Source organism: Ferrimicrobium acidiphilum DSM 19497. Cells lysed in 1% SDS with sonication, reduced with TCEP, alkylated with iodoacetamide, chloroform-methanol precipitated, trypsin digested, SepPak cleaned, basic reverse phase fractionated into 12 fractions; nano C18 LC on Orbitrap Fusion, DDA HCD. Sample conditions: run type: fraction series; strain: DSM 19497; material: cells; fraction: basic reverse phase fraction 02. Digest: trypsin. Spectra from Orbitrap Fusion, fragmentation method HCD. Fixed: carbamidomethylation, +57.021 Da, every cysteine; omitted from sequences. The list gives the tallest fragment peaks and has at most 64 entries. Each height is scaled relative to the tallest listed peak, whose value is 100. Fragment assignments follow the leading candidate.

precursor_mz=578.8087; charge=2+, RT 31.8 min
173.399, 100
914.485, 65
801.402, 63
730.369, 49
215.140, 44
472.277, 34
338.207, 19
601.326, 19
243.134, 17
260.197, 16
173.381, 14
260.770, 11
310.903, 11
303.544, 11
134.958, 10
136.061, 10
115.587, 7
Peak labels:
260.197: y2
472.277: y4
601.326: y5
730.369: y6
801.402: y7
914.485: y8
243.134: b2
338.207: b3-H2O
215.140: a2
Call: EILAEEPDLK, probability 99%
Modifications: none; Theoretical neutral mass: 1155.6023 Da; Mass error: +0.5 ppm; Cleavages seen: 6 of 9; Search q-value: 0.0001; From protein: N-acetylglucosaminyl-diphospho-decaprenol L-rhamnosyltransferase (wbbL3, A0A0D8FVD5); Residues: 620-629; Measured neutral mass: 1155.603 Da